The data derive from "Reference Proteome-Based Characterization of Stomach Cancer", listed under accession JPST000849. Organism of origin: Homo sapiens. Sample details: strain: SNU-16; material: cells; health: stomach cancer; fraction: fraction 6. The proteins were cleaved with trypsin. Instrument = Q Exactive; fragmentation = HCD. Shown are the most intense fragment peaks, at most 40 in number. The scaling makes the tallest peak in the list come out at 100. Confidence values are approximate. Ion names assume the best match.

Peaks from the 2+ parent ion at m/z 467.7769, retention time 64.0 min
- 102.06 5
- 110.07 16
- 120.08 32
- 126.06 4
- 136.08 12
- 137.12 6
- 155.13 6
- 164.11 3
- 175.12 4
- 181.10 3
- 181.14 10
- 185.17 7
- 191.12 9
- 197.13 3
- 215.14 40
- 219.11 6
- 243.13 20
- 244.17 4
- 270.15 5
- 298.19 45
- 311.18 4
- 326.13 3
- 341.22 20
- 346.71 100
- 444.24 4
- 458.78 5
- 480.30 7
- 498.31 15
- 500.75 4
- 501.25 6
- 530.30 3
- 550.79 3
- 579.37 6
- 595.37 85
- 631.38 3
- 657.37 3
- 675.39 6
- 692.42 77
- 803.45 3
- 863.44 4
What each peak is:
ion	m/z
y6++	346.71
y5	595.37
y6	692.42
y5++	298.19
a2	215.14
Imm-F	120.08
b2	243.13
y4	498.31
y1	181.14
y4-H2O	480.30
y6-NH3	675.39
Imm-E	102.06
y7-H2O	803.45
y1-NH3	164.11
Ranking:
* IEPPGLFR(+6.02) | 98%
Mods: a heavy SILAC label on R8; Formula: C38[13C]6H69N11O11; Monoisotopic mass: 933.5379 Da; Intensity explained: 75%; Observed mass: 933.539 Da